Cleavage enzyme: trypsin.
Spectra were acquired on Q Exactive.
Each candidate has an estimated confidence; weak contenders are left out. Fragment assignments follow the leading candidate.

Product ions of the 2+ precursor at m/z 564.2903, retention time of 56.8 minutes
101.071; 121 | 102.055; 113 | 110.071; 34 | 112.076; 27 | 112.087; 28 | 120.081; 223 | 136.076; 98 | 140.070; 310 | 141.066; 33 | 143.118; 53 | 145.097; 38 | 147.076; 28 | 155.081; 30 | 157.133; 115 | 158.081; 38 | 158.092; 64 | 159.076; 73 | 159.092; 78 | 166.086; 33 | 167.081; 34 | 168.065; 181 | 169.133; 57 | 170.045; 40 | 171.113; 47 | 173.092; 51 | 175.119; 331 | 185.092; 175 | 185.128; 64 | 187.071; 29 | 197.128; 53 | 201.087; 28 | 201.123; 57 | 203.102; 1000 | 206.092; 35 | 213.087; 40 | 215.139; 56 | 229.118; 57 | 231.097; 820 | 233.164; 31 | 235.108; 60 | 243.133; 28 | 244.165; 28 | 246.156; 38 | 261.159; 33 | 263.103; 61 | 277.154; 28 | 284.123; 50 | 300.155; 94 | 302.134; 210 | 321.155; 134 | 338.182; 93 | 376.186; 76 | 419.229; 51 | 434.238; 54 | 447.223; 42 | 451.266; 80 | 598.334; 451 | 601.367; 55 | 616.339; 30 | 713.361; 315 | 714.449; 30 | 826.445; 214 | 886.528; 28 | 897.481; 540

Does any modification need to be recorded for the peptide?
None.

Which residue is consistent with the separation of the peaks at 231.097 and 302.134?
A residue mass of 71.037, that of alanine (A), matches the observed gap of 71.037.

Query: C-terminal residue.
Residue: arginine (R).

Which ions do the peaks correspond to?
imm. E 102.055
imm. R-NH3 112.087
imm. F 120.081
imm. Y 136.076
internal AL-CO 157.133
y1-NH3 158.092
internal EA-CO 173.092
y1 175.119
internal AL 185.128
internal EA 201.087
internal LD-CO 201.123
a2 203.102
b2-H2O 213.087
internal LD 229.118
b2 231.097
internal FL-CO 233.164
internal DF-CO 235.108
internal FL 261.159
internal DF 263.103
internal LY 277.154
b3-H2O 284.123
internal ALD 300.155
b3 302.134
y2-NH3 321.155
y2 338.182
internal LDF 376.186
y3-NH3 434.238
internal ALDF 447.223
y3 451.266
y4 598.334
y5 713.361
y6 826.445
y7 897.481

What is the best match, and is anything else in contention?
{"TEALDFLYR": "99%"}

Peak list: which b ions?
b2 and b3.

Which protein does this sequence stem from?
Nitrate import ATP-binding protein NrtD (nrtD, P38046), residues 259 to 267.

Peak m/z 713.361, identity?
m/z: 713.361 | Ion: y5 | Description: the last 5 residues (DFLYR), charge 1+

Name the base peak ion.
The peak at m/z 203.102 is the ion a2, which here means the first 2 residues (TE), charge 1+, minus CO.